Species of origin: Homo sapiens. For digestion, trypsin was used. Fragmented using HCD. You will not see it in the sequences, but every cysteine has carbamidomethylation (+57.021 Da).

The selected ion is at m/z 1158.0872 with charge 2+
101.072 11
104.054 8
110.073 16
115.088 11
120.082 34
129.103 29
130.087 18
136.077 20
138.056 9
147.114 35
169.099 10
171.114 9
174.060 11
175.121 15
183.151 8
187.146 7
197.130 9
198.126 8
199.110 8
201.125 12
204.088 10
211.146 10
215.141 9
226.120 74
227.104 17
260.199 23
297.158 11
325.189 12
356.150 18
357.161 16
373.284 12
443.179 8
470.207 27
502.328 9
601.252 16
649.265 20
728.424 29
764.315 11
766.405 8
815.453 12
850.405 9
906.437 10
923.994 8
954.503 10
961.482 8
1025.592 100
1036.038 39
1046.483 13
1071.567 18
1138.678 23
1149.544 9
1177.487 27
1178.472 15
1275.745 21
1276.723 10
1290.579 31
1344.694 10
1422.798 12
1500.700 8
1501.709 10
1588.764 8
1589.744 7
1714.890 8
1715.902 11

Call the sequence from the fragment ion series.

In neutral form, the 2+ precursor at m/z 1158.0872 has a mass of 2314.160 Da.

y ladder, starting at 19.018 for water plus a proton, read from the C-terminus:
y1 147.114: +128.096 = K
y2 260.199: +113.085 = L/I
y3 373.284: +113.085 = L/I
y4 502.328: +129.044 = E
y6 728.424: +226.096 = possibly E + P
y7 815.453: +87.029 = S
y9 1025.592: +210.139 = possibly L/I + P
y10 1138.678: +113.086 = L/I
y11 1275.745: +137.067 = H
y12 1422.798: +147.053 = F
The gap from the last y ion to the whole peptide (MH+) is 892.37, which corresponds to a stretch that the mass alone does not identify

b-ion series, N-terminus onward, starting at 1.007 (a proton):
b1 174.060: +173.053 = M with the terminal +42.01
b ion 470.207: +296.147 = a stretch that the mass alone does not identify
b ion 601.252: +131.045 = M
b ion 764.315: +163.063 = Y
b ion 1177.487: +413.172 = a stretch that the mass alone does not identify
b ion 1290.579: +113.092 = L/I
b ion 1500.700: +210.121 = possibly L/I + P

Given the precursor mass, the b ion at 764.315 and the y ion at 1422.798 break bonds that are 129.06 apart: E

Reading, N- to C-terminus: [Acetyl]-M[296.147 Da]MYEFHL[210.121 Da]S[226.096 Da]ELLK (unresolved stretches are given as masses). L is written for L/I.

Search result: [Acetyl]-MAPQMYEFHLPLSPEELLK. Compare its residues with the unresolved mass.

APQ weighs 296.148, for the gap of 296.147.
PL weighs 210.137, for the gap of 210.121.
PE weighs 226.095, for the gap of 226.096.
Calculated mass 2314.138 Da; observed 2314.160 Da.

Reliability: secure, 99%
Fragment ions:
mz,ion
147.114,y1
260.199,y2
373.284,y3
502.328,y4
728.424,y6
815.453,y7
1025.592,y9
1138.678,y10
1275.745,y11
1422.798,y12
1036.038,y17^2
1071.567,y18^2
174.060,b1
470.207,b4
601.252,b5
764.315,b6
1177.487,b9
1290.579,b10
1500.700,b12
129.103,y1-H2O
130.087,y1-NH3
169.099,internal AP
183.151,internal LP-CO
198.126,internal PQ-CO
199.110,internal PE-CO
201.125,internal LS
211.146,internal LP
226.120,internal PQ
227.104,internal PE
297.158,internal APQ
356.150,internal PEE
357.161,internal PQM
443.179,internal SPEE
649.265,internal PQMYE
101.072,Imm-Q
104.054,Imm-M
110.073,Imm-H
120.082,Imm-F
136.077,Imm-Y
1501.709,b12 isotope